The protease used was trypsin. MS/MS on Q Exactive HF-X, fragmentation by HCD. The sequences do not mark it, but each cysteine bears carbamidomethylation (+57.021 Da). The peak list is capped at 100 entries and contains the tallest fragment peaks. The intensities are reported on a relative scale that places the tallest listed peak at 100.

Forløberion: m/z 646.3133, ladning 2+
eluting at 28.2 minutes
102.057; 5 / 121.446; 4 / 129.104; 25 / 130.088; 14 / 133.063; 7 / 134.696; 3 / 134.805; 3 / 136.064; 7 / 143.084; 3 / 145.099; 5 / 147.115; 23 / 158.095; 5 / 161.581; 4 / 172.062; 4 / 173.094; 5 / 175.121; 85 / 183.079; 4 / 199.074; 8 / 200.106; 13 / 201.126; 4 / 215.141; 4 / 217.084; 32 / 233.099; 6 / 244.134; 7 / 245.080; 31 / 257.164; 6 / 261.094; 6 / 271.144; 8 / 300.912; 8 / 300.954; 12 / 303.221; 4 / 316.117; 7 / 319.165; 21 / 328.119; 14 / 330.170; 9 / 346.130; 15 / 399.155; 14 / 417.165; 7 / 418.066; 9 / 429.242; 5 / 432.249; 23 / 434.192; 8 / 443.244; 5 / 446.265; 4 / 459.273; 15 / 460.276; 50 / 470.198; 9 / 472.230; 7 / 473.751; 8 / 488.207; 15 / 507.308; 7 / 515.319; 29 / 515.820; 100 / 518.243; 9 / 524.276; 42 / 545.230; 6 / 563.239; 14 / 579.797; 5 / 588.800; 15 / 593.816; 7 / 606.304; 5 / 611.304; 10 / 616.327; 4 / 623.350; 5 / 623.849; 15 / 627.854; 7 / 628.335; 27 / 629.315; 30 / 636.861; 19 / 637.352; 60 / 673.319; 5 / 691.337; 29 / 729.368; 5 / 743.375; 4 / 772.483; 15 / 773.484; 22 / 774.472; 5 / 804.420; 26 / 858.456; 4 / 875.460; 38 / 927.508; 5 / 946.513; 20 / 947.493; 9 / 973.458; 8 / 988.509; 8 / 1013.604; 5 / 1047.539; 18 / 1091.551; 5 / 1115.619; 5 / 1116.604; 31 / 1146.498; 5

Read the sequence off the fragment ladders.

The precursor sits at m/z 646.3133 with charge 2+, so the neutral mass is 1290.612 Da.

The y ions, taken from the C-terminus, build up from water plus a proton (19.018):
y1 147.115: +128.097 = K
y3 319.165: +172.050 = a mass that would fit D + G
y4 434.192: +115.027 = D
y5 563.239: +129.047 = E
y6 691.337: +128.098 = K
y7 804.420: +113.083 = L/I
y8 875.460: +71.040 = A
y9 946.513: +71.053 = A
End of the y ladder to MH+: 345.11 = a gap, not read here

b ions: N-terminus first, starting mass one proton (1.007):
b2 245.080: +244.073 = a mass that would fit D + E, or M(+15.99) + P
b3 346.130: +101.050 = T
b4 417.165: +71.035 = A
b5 488.207: +71.042 = A
b 973.458: +485.251 = a gap, not read here
Beyond the last b ion, up to the whole peptide (MH+, less water): 300.15 = a gap, not read here

Reading, N- to C-terminus: <244.073>TAALKED<172.050>K (unresolved stretches are given as masses). L = Leu or Ile.

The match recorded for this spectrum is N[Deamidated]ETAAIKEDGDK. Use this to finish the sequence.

The gap of 244.073 is N[Deamidated]E, calculated 244.070.
The gap of 172.050 is GD, calculated 172.048.
The peptide's calculated mass is 1290.594 Da.

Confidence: confident
Identified fragments: 102.057 = E immonium | 129.104 = y1-H2O | 130.088 = y1-NH3 | 147.115 = y1 | 217.084 = a2 | 244.134 = y2-H2O | 245.080 = b2 | 319.165 = y3 | 328.119 = b3-H2O | 346.130 = b3 | 399.155 = b4-H2O | 417.165 = b4 | 434.192 = y4 | 470.198 = b5-H2O | 473.751 = y9²⁺ | 488.207 = b5 | 524.276 = y10²⁺ | 545.230 = y5-H2O | 563.239 = y5 | 579.797 = y11-H2O²⁺ | 588.800 = y11²⁺ | 673.319 = y6-H2O | 691.337 = y6 | 804.420 = y7 | 875.460 = y8 | 946.513 = y9 | 973.458 = b9 | 1047.539 = y10